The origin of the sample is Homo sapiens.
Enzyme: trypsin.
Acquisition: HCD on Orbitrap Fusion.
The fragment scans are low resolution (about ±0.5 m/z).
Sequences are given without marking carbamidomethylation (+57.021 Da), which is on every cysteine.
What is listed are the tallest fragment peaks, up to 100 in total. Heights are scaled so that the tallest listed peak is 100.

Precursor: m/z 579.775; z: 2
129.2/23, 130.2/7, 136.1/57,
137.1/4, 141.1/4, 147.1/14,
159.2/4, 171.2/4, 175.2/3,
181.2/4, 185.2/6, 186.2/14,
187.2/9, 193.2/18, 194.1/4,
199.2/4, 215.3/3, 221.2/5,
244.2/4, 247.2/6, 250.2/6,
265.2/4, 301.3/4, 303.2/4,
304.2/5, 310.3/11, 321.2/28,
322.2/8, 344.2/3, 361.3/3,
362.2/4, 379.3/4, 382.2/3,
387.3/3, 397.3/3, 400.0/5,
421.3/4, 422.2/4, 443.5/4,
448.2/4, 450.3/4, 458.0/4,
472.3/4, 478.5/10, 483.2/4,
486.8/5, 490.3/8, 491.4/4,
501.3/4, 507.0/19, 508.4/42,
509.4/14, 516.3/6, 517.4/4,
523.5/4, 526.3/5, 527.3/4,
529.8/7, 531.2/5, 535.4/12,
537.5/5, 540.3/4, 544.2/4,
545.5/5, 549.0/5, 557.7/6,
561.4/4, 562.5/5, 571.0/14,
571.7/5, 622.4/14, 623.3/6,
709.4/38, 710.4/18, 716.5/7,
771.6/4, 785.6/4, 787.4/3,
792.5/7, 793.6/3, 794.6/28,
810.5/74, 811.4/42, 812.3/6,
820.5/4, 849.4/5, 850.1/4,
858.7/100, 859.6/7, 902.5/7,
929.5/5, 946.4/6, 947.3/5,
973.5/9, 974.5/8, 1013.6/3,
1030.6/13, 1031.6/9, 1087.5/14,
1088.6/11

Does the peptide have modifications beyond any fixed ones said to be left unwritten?
No, none.

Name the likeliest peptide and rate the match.
AGGYTSNPTYK (high, 99%)

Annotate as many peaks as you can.
y1 at 147.1, y2 at 310.3, y4 at 508.4, y5 at 622.4, y6 at 709.4, y7 at 810.5, y8 at 973.5, y9 at 1030.6, y10 at 1087.5, b2 at 129.2, b3 at 186.2, b5 at 450.3, b9 at 849.4, y4-H2O at 490.3, y7-H2O at 792.5, y8-H2O++ at 478.5, y10-H2O++ at 535.4, a4 at 321.2, p-H2O++ at 571.0, Y immonium at 136.1, y4 isotope at 509.4, y6 isotope at 710.4, y7-H2O isotope at 793.6, y7 isotope at 811.4, y9 isotope at 1031.6, y10 isotope at 1088.6

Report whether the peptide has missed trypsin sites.
None.